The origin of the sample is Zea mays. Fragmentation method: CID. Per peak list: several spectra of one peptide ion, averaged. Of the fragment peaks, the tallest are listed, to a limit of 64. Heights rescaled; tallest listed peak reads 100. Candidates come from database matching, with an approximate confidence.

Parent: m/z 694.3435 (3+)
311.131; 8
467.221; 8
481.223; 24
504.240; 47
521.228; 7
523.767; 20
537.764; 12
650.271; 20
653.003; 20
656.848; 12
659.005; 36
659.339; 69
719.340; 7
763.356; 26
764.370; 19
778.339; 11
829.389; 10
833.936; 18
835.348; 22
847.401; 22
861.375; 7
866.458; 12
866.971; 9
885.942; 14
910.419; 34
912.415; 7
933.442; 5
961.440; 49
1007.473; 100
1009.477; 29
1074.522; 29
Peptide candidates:
1) FYISHAQNLPFIENMEK	0.99
Molecular formula: C96H141N23O27S; Cleavages seen: 10 of 16; Order taken from the database: F1-Y2, S4-A6, N14-K17
Fragment annotation: 311.13 (b(2)), 481.22 (b(8)²⁺), 504.24 (y(8)²⁺), 521.23 (y(4)), 537.76 (b(9)²⁺), 650.27 (y(5)), 719.34 (b(6)), 763.36 (y(6)), 764.37 (y(6)+i), 829.39 (y(14)²⁺), 847.40 (b(7)), 885.94 (y(15)²⁺), 910.42 (y(7)), 933.44 (a(8)), 961.44 (b(8)), 1007.47 (y(8)), 1074.52 (b(9))